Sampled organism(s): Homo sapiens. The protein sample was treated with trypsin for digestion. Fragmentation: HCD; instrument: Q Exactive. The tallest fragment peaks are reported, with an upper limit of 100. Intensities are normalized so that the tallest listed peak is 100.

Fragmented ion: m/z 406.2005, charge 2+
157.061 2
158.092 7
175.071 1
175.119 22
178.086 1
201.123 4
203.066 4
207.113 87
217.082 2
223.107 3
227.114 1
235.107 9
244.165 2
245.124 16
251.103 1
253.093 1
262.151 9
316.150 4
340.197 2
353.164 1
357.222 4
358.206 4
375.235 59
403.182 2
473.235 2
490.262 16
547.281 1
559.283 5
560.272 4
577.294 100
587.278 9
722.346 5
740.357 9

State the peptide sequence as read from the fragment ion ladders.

Converting the precursor at m/z 406.2005 (2+) to neutral mass gives 810.386 Da.

In the y series, reading runs from the C-terminus and begins at water plus a proton (19.018):
y1 175.119: +156.101 = R
y2 262.151: +87.032 = S
y3 375.235: +113.084 = L/I
y4 490.262: +115.027 = D
y5 577.294: +87.032 = S
y6 740.357: +163.063 = Y
Subtracting the last y ion from MH+: 71.04 = A

The spectrum matches AYSDLSR, whose calculated mass is 810.387 Da. Note that the steps do not separate L from I.

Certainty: high, 99%
Explained peaks: y1+ at 175.119, y2+ at 262.151, y3+ at 375.235, y4+ at 490.262, y5+ at 577.294, y6+ at 740.357, b2+ at 235.107, y1-NH3+ at 158.092, y2-NH3+ at 245.124, y3-H2O+ at 357.222, y3-NH3+ at 358.206, y4-NH3+ at 473.235, y5-H2O+ at 559.283, y5-NH3+ at 560.272, y6-H2O+ at 722.346, a2+ at 207.113, int SD-CO at 175.071, int LS at 201.123, int SD at 203.066, int YS-CO at 223.107, int YS at 251.103, int SDL at 316.150, int SDLS at 403.182